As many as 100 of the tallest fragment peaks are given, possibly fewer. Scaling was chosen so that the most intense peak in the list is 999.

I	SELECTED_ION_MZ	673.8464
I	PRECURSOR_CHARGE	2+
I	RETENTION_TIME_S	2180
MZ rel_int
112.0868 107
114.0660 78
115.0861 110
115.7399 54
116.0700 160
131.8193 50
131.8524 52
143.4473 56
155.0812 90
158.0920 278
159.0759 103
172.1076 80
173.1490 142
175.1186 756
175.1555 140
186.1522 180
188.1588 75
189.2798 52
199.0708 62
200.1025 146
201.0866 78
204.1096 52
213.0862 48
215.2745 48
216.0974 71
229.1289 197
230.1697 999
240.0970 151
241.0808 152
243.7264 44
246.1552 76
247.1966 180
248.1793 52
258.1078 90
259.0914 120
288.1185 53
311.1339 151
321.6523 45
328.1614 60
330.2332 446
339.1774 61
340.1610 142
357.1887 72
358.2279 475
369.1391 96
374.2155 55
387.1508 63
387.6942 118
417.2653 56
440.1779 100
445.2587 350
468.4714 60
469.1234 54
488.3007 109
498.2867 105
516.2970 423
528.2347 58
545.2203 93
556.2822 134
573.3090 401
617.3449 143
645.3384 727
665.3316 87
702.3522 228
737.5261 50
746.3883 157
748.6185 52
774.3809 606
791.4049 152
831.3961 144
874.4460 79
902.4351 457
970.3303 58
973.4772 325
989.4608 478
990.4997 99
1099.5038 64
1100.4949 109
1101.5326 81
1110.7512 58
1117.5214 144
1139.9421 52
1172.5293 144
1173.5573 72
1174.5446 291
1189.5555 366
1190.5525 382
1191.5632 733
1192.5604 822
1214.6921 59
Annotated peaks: 112.09 imm R-NH3 | 158.09 y1-NH3 | 159.08 int. SA | 172.11 int. QA-CO | 175.12 y1 | 200.10 int. QA | 201.09 int. AE | 229.13 y2-NH3 | 230.17 whole tag | 240.10 int. EQ-H2O | 241.08 int. EE-H2O | 246.16 y2 | 258.11 int. EQ | 259.09 int. EE | 288.12 int. SAE | 328.16 int. QAQ | 330.23 a1 | 357.19 y3-NH3 | 358.23 b1 | 369.14 int. EEQ-H2O | 374.22 y3 | 387.15 int. EEQ | 417.27 a2 | 445.26 b2 | 488.30 a3 | 498.29 b3-H2O | 516.30 b3 | 556.28 y5-NH3 | 573.31 y5 | 617.34 a4 | 645.34 b4 | 665.33 prec-NH3++ | 702.35 y6 | 746.39 a5 | 774.38 b5 | 831.40 y7 | 874.45 a6 | 902.44 b6 | 973.48 b7 | 989.46 y9 | 1101.53 b8
ID: (+229.16)-QSAEEQAQAR - high, 99%
Modified residues: a TMT 6/10/11-plex tag on the N-terminus
Molecular formula: C51[13C]4H92N17[15N]O21
Calculated mass: 1345.6789 Da
Bond coverage: 9 of 9
Taxon: Homo sapiens
Order not shown by the fragments: none

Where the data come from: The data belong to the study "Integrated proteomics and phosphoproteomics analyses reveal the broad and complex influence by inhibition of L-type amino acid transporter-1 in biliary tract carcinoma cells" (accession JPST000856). Species of origin: Homo sapiens. Conditions of this sample: strain: HuCCT1; material: biliary tract cancer cells; extract: whole proteome. Enzymatic digestion was performed using trypsin. MS/MS acquired on Q Exactive.